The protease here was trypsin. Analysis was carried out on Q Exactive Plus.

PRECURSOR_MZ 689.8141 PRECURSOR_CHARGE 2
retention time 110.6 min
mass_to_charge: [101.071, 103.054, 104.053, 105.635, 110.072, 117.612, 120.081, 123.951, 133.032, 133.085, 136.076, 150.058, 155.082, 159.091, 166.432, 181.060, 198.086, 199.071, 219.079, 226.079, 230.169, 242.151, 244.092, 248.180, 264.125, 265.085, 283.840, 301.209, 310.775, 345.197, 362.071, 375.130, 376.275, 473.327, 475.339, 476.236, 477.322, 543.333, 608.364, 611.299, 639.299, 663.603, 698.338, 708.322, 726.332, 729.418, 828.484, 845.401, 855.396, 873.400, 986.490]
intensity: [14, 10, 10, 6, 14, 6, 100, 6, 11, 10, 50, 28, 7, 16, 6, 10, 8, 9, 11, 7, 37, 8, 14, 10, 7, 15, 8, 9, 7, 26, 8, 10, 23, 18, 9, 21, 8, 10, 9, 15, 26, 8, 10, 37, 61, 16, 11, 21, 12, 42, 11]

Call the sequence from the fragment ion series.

The precursor at m/z 689.8141, charge 2+, has a neutral mass of 1377.614 Da.

b ions read from the N-terminal end; the starting point is a proton (1.007):
b1 345.197: +344.190 = D with the terminal +229.16
b2 476.236: +131.039 = M
b3 639.299: +163.063 = Y
b4 726.332: +87.033 = S
b5 873.400: +147.068 = F
b6 986.490: +113.090 = L/I
The whole peptide (MH+ - H2O) lies 374.12 above the last b ion, matching an open gap

So far the sequence reads (tmt)-DMYSFL[gap 374.12], with masses in place of the unread parts. I and L are not distinguished.

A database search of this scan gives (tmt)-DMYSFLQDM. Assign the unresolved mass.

374.12: QDM, 374.126 by calculation
Calculated mass 1377.615 Da; observed 1377.614 Da.

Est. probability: 0.99
Peak identities:
150.06 → y1
265.09 → y2
345.20 → b1
476.24 → b2
639.30 → b3
726.33 → b4
873.40 → b5
986.49 → b6
375.13 → y3-H2O
708.32 → b4-H2O
855.40 → b5-H2O
611.30 → a3
698.34 → a4
845.40 → a5
242.15 → int(LQ)
244.09 → int(QD)
101.07 → Q immonium
104.05 → M immonium
120.08 → F immonium
136.08 → Y immonium
230.17 → whole tag